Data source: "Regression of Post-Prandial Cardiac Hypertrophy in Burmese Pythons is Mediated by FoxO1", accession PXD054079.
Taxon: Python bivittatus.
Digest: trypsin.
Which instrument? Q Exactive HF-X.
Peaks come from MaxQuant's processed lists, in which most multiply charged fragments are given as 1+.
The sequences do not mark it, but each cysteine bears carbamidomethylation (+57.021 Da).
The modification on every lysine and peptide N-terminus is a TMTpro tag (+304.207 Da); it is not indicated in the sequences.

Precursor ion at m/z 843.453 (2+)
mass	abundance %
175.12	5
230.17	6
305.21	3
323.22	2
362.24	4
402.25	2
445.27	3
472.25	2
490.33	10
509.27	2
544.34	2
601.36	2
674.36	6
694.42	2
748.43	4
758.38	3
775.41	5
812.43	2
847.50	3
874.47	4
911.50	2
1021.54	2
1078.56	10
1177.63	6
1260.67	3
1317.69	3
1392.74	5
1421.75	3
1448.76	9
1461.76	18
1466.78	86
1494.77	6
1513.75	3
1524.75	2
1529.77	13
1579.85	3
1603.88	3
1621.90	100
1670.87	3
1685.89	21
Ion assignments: 175.12 [y1 +R], 402.25 [y4 +GLG], 674.36 [y8], 775.41 [y9 +T], 874.47 [y10 +V], 1021.54 [y11 +F], 1078.56 [y12 +G], 1177.63 [y13 +V], 362.24 [b1 +G], 509.27 [b2 +M[+15.9949]], 812.43 [b5 +VGF], 911.50 [b6 +V], 472.25 [y5-NH3], 758.38 [y9-NH3], 1260.67 [y14-CH4SO], 445.27 [b2-CH4SO], 544.34 [b3-CH4SO], 601.36 [b4-CH4SO], 748.43 [b5-CH4SO], 847.50 [b6-CH4SO], 1685.89 [p], 305.21 [cleaved tag]
Proposed peptide: GM[+15.9949]VGFVTGGASGLGR
Confidence: 99%
Formula: C66[13C]7H121N19[15N]2O22S | Calculated monoisotopic mass: 1684.8891 Da | Cleavages seen: 9 of 14 | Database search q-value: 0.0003